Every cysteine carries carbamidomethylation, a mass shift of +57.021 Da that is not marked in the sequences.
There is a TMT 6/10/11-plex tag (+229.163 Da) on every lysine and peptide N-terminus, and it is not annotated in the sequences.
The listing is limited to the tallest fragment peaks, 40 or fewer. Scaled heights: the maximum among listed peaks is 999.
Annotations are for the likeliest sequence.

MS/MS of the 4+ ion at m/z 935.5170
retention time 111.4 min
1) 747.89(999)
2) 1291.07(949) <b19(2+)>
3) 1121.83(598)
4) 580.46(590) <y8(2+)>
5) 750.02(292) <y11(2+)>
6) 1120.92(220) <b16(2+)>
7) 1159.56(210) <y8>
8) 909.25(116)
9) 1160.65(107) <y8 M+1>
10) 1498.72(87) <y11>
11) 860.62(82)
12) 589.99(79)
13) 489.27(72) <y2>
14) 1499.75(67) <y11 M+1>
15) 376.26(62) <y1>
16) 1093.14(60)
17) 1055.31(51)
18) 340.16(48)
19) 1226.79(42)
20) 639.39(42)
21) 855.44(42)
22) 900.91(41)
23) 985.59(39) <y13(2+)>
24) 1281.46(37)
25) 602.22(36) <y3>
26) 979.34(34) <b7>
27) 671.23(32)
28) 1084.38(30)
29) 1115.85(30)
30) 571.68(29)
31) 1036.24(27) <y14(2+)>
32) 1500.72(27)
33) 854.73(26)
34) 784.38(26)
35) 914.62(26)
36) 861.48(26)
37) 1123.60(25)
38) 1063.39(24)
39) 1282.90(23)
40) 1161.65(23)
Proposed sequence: AEYTLTAQAVDFETNKPLEPPSEFIIK
Certainty: fairly confident
Not ruled out: n/a
Modifications: only the fixed ones | Molecular formula: C164[13C]12H275N34[15N]3O51 | Theoretical neutral mass: 3738.0376 Da | Explained intensity: 52% | Measured neutral mass: 3738.039 Da

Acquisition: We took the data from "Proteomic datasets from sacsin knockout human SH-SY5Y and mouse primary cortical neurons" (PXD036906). Sample organism: Mus musculus. For digestion, trypsin was used. Fragmentation method: CID. The fragment scans are low resolution (about ±0.5 m/z).